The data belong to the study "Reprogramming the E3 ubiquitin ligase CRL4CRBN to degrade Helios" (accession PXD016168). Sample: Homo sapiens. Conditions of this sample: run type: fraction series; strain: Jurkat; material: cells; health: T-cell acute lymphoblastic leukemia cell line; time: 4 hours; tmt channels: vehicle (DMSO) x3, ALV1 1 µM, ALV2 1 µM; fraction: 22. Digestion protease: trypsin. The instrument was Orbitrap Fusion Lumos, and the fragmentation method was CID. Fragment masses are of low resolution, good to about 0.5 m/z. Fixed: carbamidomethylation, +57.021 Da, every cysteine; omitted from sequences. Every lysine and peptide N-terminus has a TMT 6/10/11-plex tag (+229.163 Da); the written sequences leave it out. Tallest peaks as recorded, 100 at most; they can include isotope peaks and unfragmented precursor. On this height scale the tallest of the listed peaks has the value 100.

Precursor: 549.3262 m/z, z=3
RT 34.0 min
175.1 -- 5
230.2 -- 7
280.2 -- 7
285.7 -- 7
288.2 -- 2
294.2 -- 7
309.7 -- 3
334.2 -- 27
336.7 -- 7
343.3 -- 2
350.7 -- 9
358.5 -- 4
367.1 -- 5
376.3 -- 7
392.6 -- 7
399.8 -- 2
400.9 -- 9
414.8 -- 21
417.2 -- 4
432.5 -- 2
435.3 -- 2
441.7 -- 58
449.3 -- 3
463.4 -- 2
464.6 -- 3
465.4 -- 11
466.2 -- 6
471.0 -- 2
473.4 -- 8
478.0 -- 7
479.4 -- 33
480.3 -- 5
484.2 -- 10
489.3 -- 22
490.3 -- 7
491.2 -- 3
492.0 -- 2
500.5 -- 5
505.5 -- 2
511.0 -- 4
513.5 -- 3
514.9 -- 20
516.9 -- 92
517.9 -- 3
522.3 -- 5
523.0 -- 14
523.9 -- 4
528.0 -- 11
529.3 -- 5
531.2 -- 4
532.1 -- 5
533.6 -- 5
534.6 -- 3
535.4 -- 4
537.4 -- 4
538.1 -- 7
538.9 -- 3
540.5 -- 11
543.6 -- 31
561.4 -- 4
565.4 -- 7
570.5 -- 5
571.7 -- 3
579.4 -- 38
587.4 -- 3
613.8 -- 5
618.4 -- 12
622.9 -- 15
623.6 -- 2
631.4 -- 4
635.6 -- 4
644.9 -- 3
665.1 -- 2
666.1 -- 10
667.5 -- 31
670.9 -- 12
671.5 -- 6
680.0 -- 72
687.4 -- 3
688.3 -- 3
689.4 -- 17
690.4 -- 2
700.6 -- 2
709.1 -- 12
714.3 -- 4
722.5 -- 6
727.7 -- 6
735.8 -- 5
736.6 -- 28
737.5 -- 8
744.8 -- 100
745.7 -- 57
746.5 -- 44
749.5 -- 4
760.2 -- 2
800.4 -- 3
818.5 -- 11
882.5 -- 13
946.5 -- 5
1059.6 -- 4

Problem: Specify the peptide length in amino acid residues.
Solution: 10 amino acid residues.

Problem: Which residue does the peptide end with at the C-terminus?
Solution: It is arginine (R).

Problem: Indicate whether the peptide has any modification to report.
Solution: No reportable modification.

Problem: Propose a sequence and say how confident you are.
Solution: KLQEAESNLR (0.99)

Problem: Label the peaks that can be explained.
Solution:
b8^2	680.0
b6^2	579.4
b4^2	479.4
precursor-H2O^3	543.6
b9^2	736.6
y4	489.3
b3^2	414.8
b5^2	514.9
y6	689.4
b7^2	622.9
b8-H2O^2	670.9
y5	618.4
y7	818.5
y7-H2O^2	400.9
b2^2	350.7
y4 M+1	490.3
y1	175.1
y8	946.5
y9	1059.6
b1	587.4
b2	700.6
y2	288.2
y6 M+1	690.4

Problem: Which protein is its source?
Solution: Rho GTPase-activating protein 45 (ARHGAP45, Q92619), residues 394 to 403.